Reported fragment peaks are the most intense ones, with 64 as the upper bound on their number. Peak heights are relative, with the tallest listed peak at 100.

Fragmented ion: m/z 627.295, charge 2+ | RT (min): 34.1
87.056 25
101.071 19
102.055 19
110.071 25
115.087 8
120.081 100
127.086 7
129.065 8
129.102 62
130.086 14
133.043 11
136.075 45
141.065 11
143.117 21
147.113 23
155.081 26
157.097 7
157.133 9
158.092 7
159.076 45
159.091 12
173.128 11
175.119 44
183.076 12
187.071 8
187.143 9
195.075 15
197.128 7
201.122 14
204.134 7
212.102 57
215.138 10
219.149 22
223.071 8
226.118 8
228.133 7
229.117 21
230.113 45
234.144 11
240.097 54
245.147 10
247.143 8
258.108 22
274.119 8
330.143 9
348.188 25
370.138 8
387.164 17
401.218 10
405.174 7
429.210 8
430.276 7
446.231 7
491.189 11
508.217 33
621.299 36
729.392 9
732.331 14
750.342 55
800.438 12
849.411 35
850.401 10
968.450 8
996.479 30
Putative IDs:
#1 E[Carbamidomethyl]AFVELC[Carbamidomethyl]NSK [45%]
#2 [Carbamidomethyl]-EAFVELC[Carbamidomethyl]NSK [45%]
Organism: Phaeodactylum tricornutum
Measured neutral mass: 1252.575 Da
Peaks accounted for (best match):
120.081,imm(F)
129.102,y1-18
750.342,y6
240.097,b2-18
159.076,a1
230.113,a2
621.299,y5
849.411,y7
508.217,y4
996.479,y8
348.188,y3
87.056,imm(N)
147.113,y1
258.108,b2
219.149,internal-FV-28
229.117,internal-VE
102.055,imm(E)
387.164,b3-18
732.331,y6-18
201.122,internal-VE-28
130.086,y1-17
133.043,imm(C(cam))
491.189,y4-17
234.144,y2
247.143,internal-FV
274.119,internal-LC[Carbamidomethyl]
405.174,b3

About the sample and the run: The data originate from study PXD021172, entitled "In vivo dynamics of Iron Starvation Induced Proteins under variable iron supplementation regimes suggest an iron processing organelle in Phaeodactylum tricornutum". The sample under study is from Phaeodactylum tricornutum. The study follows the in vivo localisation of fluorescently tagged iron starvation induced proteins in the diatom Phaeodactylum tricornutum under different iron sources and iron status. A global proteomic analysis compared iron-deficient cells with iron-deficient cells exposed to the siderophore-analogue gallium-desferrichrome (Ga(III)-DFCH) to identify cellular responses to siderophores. Conditions of this sample: material: cells. Protease used: trypsin. Acquired on Q Exactive Plus.